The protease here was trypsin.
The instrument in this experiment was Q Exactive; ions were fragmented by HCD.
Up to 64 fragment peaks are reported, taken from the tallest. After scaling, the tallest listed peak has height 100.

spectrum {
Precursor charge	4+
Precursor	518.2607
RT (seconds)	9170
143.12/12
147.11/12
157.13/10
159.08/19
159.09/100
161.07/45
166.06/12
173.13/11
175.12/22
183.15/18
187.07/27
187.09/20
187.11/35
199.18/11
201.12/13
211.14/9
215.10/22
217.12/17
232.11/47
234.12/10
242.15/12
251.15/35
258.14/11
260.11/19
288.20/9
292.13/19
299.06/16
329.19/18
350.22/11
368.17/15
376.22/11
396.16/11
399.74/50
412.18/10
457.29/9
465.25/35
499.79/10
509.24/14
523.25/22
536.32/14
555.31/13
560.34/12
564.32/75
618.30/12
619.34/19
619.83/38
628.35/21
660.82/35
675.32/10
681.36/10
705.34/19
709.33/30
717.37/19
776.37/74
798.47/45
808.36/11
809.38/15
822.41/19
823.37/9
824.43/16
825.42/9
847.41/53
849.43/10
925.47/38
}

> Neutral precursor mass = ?
Result 2069.014 Da; calc: (m/z − 1.00728) × 4.

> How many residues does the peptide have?
18 amino acid residues.

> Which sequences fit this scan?
IHVDVWSGNHPFFTGTQK
Chance of being right: 0.99

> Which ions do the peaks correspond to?
| m/z | ion |
|---|---|
| 147.11 | y1 +K |
| 376.22 | y3 +TQ |
| 681.36 | y6 +FTG |
| 925.47 | y8 +PF |
| 660.82 | y12 2+ |
| 251.15 | b2 +IH |
| 350.22 | b3 +V |
| 465.25 | b4 +D |
| 564.32 | b5 +V |
| 258.14 | y2-NH3 |
| 523.25 | y9-NH3 2+ |
| 536.32 | a5 |
| 396.16 | int. SGNH |
| 159.09 | immonium W |